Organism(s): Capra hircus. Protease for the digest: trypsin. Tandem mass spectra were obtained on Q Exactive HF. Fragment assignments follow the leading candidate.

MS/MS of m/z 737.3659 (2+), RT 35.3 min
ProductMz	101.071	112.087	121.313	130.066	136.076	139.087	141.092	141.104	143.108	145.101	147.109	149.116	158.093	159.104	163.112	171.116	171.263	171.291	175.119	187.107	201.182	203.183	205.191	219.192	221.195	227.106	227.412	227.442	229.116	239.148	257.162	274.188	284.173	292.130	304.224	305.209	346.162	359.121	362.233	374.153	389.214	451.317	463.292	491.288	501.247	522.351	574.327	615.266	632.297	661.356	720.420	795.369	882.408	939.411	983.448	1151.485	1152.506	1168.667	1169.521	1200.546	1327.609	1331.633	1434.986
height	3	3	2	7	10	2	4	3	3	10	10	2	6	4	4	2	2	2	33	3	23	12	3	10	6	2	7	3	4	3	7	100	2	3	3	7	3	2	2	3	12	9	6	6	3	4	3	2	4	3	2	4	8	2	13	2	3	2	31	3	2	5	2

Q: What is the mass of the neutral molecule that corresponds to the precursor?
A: (m/z − 1.00728) × 2 = 1472.717 Da.

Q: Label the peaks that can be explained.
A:
y_1	175.12
y_2	274.19
y_3	389.21
y_5	632.30
y_6	795.37
y_7	882.41
y_8	983.45
b_1	491.29
b_7	1200.55
y_1-NH3	158.09
y_2-NH3	257.16
y_5-NH3	615.27
b_2-H2O	574.33
b_3-H2O	661.36
a_1	463.29
internal YQ	292.13
internal QDD	359.12
imm Q	101.07
imm R-NH3	112.09
imm Y	136.08

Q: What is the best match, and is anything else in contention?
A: {"(itraq8)-WTSYQDDVR": 0.99}

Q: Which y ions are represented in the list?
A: y1, y2, y3, y5, y6, y7 and y8.

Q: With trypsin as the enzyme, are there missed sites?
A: There are none.

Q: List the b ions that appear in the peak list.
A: b1 and b7.